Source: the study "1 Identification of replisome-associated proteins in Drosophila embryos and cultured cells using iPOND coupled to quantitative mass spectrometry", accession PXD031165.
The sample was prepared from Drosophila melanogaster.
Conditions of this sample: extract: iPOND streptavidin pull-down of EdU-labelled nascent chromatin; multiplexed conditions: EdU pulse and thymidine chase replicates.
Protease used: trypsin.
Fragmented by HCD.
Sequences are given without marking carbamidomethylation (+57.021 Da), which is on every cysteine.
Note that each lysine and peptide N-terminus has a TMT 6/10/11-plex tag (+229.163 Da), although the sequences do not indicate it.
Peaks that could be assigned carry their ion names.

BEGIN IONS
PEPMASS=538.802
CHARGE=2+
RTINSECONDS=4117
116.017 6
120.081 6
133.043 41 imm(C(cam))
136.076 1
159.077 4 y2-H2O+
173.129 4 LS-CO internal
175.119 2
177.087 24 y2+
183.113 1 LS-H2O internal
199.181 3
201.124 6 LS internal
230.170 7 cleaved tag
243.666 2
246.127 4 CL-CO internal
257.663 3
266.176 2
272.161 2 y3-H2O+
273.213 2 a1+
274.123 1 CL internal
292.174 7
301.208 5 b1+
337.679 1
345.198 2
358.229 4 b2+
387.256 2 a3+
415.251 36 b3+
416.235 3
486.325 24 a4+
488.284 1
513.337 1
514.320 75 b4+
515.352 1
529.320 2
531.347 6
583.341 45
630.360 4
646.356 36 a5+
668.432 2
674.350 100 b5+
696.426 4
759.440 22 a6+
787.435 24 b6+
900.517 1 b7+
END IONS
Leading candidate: AGGVCLLSA
ID confidence: 0.99
Close rivals: none in contention
Formula: C43[13C]4H82N11[15N]O14S; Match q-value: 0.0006; Protein: Large ribosomal subunit protein uL15 (RpL27A, P41092); Protein positions: 141-149; Species: Drosophila melanogaster; Residues the ladder does not order: S8-A9